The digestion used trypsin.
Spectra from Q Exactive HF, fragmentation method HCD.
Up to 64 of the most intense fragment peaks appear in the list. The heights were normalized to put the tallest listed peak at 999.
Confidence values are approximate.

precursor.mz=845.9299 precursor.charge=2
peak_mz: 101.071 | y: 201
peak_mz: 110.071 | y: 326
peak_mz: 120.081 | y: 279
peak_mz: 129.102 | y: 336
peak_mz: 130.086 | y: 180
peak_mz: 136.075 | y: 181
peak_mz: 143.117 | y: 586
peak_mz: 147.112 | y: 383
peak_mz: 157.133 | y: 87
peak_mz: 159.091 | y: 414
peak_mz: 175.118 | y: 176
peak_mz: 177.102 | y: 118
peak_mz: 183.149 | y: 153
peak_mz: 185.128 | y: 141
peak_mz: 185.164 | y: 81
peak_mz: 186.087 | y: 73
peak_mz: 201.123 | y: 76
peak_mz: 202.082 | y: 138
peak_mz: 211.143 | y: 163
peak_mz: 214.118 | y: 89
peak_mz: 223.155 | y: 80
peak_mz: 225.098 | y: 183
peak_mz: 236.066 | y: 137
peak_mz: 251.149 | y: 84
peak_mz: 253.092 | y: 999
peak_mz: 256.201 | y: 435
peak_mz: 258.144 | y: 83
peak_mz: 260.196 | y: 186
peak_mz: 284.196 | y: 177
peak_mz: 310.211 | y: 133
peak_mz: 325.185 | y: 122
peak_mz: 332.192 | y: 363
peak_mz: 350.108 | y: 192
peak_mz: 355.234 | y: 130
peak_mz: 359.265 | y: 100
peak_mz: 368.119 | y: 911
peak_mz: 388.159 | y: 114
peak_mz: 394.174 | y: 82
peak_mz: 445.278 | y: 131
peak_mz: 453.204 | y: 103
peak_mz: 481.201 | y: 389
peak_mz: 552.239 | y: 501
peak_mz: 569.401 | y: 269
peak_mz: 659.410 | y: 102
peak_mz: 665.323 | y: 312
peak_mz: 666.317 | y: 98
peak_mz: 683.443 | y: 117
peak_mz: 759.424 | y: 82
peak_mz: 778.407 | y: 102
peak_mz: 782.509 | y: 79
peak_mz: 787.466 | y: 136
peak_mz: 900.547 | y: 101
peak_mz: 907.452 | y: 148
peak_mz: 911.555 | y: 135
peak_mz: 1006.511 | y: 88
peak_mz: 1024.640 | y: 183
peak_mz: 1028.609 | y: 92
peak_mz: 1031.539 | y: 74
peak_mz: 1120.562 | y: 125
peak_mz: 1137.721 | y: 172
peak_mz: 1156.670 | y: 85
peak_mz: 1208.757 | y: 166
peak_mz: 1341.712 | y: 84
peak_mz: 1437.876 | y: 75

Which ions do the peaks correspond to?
{"y1": 147.112, "y3": 332.192, "y4": 445.278, "y6": 659.410, "y7": 787.466, "y8": 900.547, "y9": 1028.609, "y10": 1156.670, "b2": 202.082, "b3": 388.159, "y1-H2O": 129.102, "y1-NH3": 130.086, "y2-NH3": 258.144, "immonium Q": 101.071, "immonium W": 159.091}

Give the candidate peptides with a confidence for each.
1. SNWM[+15.9949]QQIQTLIGQK (confidence 99%)
Likely also present: DHDLALLEVNPLVIK [z=2] - b2 253.092, y2 260.196, y3 359.265, b3 368.119, b4 481.201, b5 552.239, y5 569.401, b6 665.323, y6 683.443, b7 778.407, y7 782.509, b8 907.452, y8 911.555, y9 1024.640, b10 1120.562, y10 1137.721, y11 1208.757